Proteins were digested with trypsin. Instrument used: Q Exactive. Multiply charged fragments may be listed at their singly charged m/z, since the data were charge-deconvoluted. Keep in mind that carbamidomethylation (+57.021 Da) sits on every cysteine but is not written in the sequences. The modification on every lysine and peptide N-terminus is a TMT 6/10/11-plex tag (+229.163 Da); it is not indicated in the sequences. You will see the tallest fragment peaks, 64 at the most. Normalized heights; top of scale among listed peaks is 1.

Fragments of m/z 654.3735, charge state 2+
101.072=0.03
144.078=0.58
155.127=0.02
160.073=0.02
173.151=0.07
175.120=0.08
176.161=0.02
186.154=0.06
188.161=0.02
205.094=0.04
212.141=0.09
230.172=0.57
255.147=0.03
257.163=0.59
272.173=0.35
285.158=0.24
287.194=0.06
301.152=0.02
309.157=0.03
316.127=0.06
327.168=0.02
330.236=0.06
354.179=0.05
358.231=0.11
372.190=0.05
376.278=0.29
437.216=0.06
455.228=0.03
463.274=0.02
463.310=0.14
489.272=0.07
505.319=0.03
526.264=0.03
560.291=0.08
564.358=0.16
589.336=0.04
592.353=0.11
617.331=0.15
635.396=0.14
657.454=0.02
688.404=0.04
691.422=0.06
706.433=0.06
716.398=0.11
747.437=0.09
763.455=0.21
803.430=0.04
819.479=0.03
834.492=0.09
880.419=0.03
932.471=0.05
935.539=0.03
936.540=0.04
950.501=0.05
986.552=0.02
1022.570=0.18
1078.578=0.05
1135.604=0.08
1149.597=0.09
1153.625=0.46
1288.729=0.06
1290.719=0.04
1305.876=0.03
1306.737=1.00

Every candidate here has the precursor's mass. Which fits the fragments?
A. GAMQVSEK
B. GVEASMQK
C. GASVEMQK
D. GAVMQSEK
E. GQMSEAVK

The peptide is GAMQVSEK (A).

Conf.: very high
Fragment assignments: immonium Q = 101.072; cleaved tag = 230.172; b1 = 287.194; a2 = 330.236; b2 = 358.231; y1 = 376.278; b3 = 489.272; y2 = 505.319; a4 = 589.336; y3 = 592.353; b4 = 617.331; a5 = 688.404; y4 = 691.422; b5 = 716.398; b6 = 803.430; y5 = 819.479; b7 = 932.471